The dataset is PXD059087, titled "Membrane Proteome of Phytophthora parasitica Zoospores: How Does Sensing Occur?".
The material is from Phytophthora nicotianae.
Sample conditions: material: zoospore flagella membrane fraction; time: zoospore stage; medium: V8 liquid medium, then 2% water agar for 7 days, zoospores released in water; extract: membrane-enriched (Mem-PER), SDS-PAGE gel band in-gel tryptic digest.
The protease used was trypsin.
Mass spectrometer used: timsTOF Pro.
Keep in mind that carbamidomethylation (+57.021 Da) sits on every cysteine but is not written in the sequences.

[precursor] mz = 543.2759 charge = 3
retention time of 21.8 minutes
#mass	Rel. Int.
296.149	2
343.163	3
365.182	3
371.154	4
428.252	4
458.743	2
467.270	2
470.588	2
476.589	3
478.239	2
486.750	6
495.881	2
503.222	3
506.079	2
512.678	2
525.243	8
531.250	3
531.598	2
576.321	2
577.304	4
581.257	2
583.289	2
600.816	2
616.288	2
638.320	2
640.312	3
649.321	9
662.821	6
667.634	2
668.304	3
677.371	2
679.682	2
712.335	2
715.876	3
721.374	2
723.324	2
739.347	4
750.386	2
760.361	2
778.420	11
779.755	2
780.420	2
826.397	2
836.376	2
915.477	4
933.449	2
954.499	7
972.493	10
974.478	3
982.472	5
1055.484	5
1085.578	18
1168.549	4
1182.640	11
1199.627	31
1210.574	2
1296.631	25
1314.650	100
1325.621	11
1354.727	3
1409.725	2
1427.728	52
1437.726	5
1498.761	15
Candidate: EALDNIGHTTMANIK [firm, 99%]
Calculated mass: 1626.8036 Da
Error: +1.4 ppm
Share of listed intensity explained: 69%
Backbone bonds with an ion: 10 of 14
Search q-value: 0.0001
Measured neutral mass: 1626.806 Da
Fragment ions:
576.321,y5+
677.371,y6+
778.420,y7+
915.477,y8+
972.493,y9+
486.750,y9++
1085.578,y10+
1199.627,y11+
1314.650,y12+
1427.728,y13+
1498.761,y14+
428.252,y4-NH3+
954.499,y9-H2O+
478.239,y9-NH3++
1296.631,y12-H2O+
649.321,y12-NH3++
1409.725,y13-H2O+
638.320,b6-H2O+
933.449,b9-H2O+
343.163,internal-LDN